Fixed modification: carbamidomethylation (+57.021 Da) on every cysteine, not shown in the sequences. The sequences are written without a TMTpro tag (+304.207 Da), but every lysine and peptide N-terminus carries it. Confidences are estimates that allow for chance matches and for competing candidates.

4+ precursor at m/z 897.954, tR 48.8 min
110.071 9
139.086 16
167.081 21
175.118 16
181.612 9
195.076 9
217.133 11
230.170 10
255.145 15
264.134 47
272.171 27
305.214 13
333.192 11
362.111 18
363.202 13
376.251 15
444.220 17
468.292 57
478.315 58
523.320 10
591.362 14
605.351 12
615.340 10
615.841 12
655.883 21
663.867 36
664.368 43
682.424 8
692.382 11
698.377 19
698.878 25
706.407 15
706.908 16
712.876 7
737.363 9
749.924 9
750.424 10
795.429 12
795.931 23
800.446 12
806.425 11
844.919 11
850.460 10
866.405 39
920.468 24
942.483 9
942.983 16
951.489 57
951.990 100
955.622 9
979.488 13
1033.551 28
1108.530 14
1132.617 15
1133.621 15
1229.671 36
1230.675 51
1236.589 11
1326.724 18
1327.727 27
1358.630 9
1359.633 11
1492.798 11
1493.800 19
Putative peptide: AFKPEETSSNSDPPS[Phospho]PPVLNNSHPVPR (0.99)
Mods: phosphorylation on S15; Elemental formula: C142[13C]14H245N38[15N]4O52P; Bonds covered: 20 of 26; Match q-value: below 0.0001; Protein: Zinc finger C3H1 domain-containing protein (ZFC3H1, O60293); Organism: Homo sapiens; Residues whose order the peaks leave open: P4-E5, S9-N10, S11-D12, P13-S15, P24-V25
Ion assignments: 951.99 = b12(2+)+i | 478.32 = b3(2+) | 468.29 = y4 | 951.49 = b12(2+) | 1230.68 = y11+i | 664.37 = y12(2+)+i | 1229.67 = y11 | 663.87 = y12(2+) | 1033.55 = y9 | 1327.73 = y12+i | 272.17 = y2 | 698.88 = y13-98(2+)+i | 920.47 = y8 | 795.93 = y15-98(2+)+i | 655.88 = b6(2+) | 698.38 = y13-98(2+) | 1493.80 = y14-98+i | 1326.72 = y12 | 362.11 = int PPS[Phospho] | 706.91 = b7(2+)+i | 175.12 = y1 | 942.98 = b12-17(2+) | 1133.62 = y10+i | 255.15 = y2-17 | 706.41 = b7(2+) | 1132.62 = y10 | 376.25 = b1 | 591.36 = b5(2+) | 305.21 = cleaved tag | 795.43 = y15-98(2+) | 605.35 = y5 | 615.84 = y11(2+)+i | 1492.80 = y14-98 | 806.43 = y7 | 692.38 = y6 | 615.34 = y11(2+) | 850.46 = b10(2+) | 750.42 = b8(2+)+i | 523.32 = b2 | 955.62 = b3 | 749.92 = b8(2+) | 942.48 = b12-18(2+) | 110.07 = immonium H

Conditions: In terms of species, the sample is from Homo sapiens. Cleavage enzyme: trypsin. Recorded with HCD fragmentation (instrument: Orbitrap Eclipse).